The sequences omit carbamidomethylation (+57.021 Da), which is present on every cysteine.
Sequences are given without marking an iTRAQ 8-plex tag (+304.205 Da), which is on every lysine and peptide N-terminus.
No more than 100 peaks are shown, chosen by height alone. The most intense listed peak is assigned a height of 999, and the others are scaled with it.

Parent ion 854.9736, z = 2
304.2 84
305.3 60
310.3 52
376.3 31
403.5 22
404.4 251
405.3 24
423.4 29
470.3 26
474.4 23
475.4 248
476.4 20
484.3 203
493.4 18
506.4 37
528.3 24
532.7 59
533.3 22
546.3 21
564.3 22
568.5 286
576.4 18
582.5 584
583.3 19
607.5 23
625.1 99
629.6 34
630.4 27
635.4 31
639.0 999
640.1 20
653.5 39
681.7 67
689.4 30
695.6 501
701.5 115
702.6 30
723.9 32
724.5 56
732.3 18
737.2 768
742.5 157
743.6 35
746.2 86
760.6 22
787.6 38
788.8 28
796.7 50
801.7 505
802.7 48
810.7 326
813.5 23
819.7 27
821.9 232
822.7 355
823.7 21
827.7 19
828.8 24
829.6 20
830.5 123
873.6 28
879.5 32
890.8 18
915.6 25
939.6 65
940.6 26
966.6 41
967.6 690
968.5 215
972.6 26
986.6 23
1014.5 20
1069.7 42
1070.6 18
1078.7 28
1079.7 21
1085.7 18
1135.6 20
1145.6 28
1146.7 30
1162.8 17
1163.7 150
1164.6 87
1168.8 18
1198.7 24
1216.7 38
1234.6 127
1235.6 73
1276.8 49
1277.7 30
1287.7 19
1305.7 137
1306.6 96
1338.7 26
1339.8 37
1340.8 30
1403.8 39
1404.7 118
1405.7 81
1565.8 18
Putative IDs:
1. VAPEEHPVLLTEA (99%)
PTMs: only the fixed ones | Chemical formula: C70[13C]7H125N18[15N]O24 | Calculated mass: 1707.9350 Da | Error: -1.4 ppm | Explained intensity: 71% | Termini: one end was not made by the enzyme | Order taken from the database: P3-E4, P7-V8
Peaks accounted for:
  376.3 a1
  404.4 b1
  405.3 b1 iso1
  475.4 b2
  476.4 b2 iso1
  484.3 b6++
  528.3 y5-H2O
  546.3 y5
  582.5 b8++
  639.0 b9++
  653.5 y12++
  695.6 b10++
  701.5 b4
  702.6 b4 iso1
  724.5 y7-H2O
  737.2 b11-H2O++
  742.5 y7
  743.6 y7 iso1
  746.2 b11++
  801.7 b12-H2O++
  810.7 b12++
  830.5 b5
  879.5 y8
  939.6 a6
  967.6 b6
  968.5 b6 iso1
  1145.6 b8-H2O
  1163.7 b8
  1164.6 b8 iso1
  1216.7 y11-H2O
  1234.6 y11
  1235.6 y11 iso1
  1276.8 b9
  1277.7 b9 iso1
  1287.7 y12-H2O
  1305.7 y12
  1306.6 y12 iso1

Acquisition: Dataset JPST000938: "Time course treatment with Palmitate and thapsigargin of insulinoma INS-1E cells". The sample under study is from Rattus rattus. The sample: material: INS-1E insulinoma cells; strain: INS-1E. Proteolysis: trypsin. How were the spectra acquired? On LTQ Orbitrap Velos, using CID. Low-resolution MS/MS; allow 0.5 m/z on fragment masses.